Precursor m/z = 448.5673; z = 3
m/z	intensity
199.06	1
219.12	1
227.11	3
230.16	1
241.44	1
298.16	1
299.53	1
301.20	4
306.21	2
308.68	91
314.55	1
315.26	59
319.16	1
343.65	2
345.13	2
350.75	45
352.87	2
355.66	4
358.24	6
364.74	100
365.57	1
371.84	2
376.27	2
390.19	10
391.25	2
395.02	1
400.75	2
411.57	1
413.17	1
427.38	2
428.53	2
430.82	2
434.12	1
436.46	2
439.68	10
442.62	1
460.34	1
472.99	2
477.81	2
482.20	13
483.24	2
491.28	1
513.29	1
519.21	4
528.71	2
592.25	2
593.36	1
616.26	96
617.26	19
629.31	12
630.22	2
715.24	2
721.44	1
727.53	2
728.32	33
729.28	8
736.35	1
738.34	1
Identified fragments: 364.74 [b4++]; 616.26 [y6+]; 308.68 [y6++]; 315.26 [b3++]; 728.32 [b4+]; 617.26 [y6+ isotope]; 482.20 [b2+]; 629.31 [b3+]; 390.19 [y4+]; 729.28 [b4+ isotope]; 358.24 [y7++]; 301.20 [y3-H2O+]; 519.21 [y5+]; 630.22 [b3+ isotope]; 715.24 [y7+]; 477.81 [b6++]; 483.24 [b2+ isotope]; 345.13 [b1+]; 391.25 [y4+ isotope]
What it could be:
#1 [+229.1629]-N[+0.9840]HFVPEAGSR - very high, 99%
Mods: a TMT 6/10/11-plex tag on the N-terminus and deamidation on N1 | Precursor error: -2.4 ppm | Matched intensity: 81% | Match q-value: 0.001 | From protein: Collagen alpha-3(VI) chain (Col6a3, E9PWQ3) | Protein's organism: Mus musculus

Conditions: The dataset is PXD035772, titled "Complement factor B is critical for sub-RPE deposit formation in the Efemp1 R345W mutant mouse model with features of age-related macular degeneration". This sample is of Mus musculus origin. Digestion: trypsin. Data were collected with CID fragmentation on Orbitrap Fusion Lumos. Fragment masses are of low resolution, good to about 0.5 m/z.